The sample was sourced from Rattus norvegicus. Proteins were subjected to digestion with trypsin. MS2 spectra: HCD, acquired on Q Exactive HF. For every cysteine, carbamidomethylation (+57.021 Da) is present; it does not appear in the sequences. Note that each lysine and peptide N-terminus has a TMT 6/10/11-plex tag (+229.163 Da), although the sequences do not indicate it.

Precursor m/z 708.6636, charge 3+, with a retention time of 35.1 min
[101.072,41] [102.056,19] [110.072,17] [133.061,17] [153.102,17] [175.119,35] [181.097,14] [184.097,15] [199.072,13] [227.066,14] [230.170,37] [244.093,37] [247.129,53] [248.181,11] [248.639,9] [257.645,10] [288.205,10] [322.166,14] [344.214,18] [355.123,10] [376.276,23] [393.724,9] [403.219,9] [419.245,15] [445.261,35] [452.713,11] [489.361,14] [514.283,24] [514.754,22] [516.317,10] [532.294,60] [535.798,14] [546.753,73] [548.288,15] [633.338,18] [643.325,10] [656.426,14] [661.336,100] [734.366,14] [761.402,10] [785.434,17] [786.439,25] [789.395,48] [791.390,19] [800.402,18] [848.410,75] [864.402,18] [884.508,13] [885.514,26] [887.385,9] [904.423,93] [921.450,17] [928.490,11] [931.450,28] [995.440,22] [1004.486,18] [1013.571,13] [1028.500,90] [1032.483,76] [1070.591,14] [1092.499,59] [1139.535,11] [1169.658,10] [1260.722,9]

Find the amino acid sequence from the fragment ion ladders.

Precursor at m/z 708.6636 and 3+, hence neutral mass 2122.969 Da.

y fragments, read from the C-terminus, starting with one water and one proton (19.018):
y1 175.119: +156.101 = R
y2 288.205: +113.086 = L/I
y3 419.245: +131.040 = M
y4 548.288: +129.043 = E
y5 734.366: +186.078 = W
y6 791.390: +57.024 = G
y7 848.410: +57.020 = G
y8 995.440: +147.030 = M(+15.99)
y9 1092.499: +97.059 = P
Mass difference, last y ion to MH+: 1031.48 = unidentified residues

The b series is read from the N-terminus and starts from a proton (1.007):
b1 344.214: +343.207 = N with the terminal +229.16
b2 445.261: +101.047 = T
b3 532.294: +87.033 = S
b4 661.336: +129.042 = E
b5 789.395: +128.059 = Q
b6 904.423: +115.028 = D
b7 1032.483: +128.060 = Q

The spectrum is assigned to NTSEQDQPM[+15.9949]GGWEMIR, calculated mass 2122.961 Da. The mass differences alone cannot distinguish L from I.

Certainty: 0.99
Assignments: 101.072 (imm(Q)), 102.056 (imm(E)), 175.119 (y1), 230.170 (tag ion), 244.093 (int QD), 288.205 (y2), 344.214 (b1), 419.245 (y3), 445.261 (b2), 514.283 (b3-H2O), 514.754 (y9-CH4SO++), 532.294 (b3), 546.753 (y9++), 548.288 (y4), 633.338 (a4), 643.325 (b4-H2O), 661.336 (b4), 734.366 (y5), 761.402 (a5), 789.395 (b5), 791.390 (y6), 848.410 (y7), 904.423 (b6), 931.450 (y8-CH4SO), 995.440 (y8), 1004.486 (a7), 1028.500 (y9-CH4SO), 1032.483 (b7), 1092.499 (y9)